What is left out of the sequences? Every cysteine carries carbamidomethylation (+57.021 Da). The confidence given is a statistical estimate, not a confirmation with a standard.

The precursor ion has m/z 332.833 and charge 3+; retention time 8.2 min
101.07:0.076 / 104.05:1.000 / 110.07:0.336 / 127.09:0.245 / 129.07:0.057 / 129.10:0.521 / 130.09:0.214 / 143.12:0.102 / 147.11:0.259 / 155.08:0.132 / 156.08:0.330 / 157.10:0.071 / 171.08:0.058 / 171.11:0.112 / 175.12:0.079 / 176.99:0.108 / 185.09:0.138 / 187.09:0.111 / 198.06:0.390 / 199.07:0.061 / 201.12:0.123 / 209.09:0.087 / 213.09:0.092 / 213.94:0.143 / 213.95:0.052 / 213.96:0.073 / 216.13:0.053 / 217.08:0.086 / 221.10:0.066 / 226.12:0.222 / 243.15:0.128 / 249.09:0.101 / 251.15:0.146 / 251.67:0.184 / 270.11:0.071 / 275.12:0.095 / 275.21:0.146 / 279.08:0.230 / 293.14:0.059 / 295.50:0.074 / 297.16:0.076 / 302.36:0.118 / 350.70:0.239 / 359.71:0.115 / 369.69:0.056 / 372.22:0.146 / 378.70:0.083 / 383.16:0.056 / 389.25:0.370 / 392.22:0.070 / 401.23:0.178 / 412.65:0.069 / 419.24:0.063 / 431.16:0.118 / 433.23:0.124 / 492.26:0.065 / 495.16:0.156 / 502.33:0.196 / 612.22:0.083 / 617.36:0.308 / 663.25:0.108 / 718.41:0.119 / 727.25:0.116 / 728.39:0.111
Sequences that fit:
- MM(ox)TDLNKK, likely, 75%
- M(ox)MTDLNKK, long shot, 25%
Localization is not certain.
Ions assigned for the leading candidate: {"imm. M": 104.05, "y1-18": 129.10, "y3": 389.25, "y5": 617.36, "y1": 147.11, "y6-18^2+": 350.70, "b2": 279.08, "y1-17": 130.09, "y4": 502.33, "y4^2+": 251.67, "y7-64^2+": 401.23, "b4": 495.16, "y2": 275.21, "y3-17": 372.22, "y7^2+": 433.23, "y6": 718.41, "b4-64": 431.16, "y6^2+": 359.71}

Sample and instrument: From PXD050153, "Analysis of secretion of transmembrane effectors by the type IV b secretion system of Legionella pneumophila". Sample species: Legionella pneumophila. The enzyme used for digestion was trypsin. Precursors were fragmented using HCD; instrument: Q Exactive.